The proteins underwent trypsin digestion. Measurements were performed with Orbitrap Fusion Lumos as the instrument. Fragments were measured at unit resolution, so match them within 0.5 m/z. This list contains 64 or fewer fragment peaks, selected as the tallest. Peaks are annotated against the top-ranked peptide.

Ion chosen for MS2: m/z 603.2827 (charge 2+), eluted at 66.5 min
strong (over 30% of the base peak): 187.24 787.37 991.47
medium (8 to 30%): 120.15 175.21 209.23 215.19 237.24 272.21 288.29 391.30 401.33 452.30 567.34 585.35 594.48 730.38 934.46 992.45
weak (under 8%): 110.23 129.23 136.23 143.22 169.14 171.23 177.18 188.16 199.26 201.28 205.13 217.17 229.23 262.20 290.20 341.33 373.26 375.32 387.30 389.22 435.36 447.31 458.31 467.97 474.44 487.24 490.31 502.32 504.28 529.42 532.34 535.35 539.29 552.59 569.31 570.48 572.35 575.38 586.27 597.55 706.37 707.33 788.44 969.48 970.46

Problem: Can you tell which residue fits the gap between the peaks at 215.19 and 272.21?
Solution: Observed difference: 57.02. Matching residue: glycine (G). Residue mass: 57.02.

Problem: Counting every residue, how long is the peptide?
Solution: Its length is 10 residues.

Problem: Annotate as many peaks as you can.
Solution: immonium F = 120.15; immonium Y = 136.23; y1 = 175.21; a2 = 187.24; b2 = 215.19; y2 = 262.20; b3 = 272.21; a4 = 391.30; b4-H2O = 401.33; y3 = 452.30; b5-H2O = 458.31; y4 = 567.34; parent-H2O++ = 594.48; y5 = 730.38; y6 = 787.37; y6 13C = 788.44; y7 = 934.46; y8 = 991.47; y8 13C = 992.45

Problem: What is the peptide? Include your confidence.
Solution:
#1 TLGFGYDW[Trp->Kynurenin]SR - fairly confident, 90%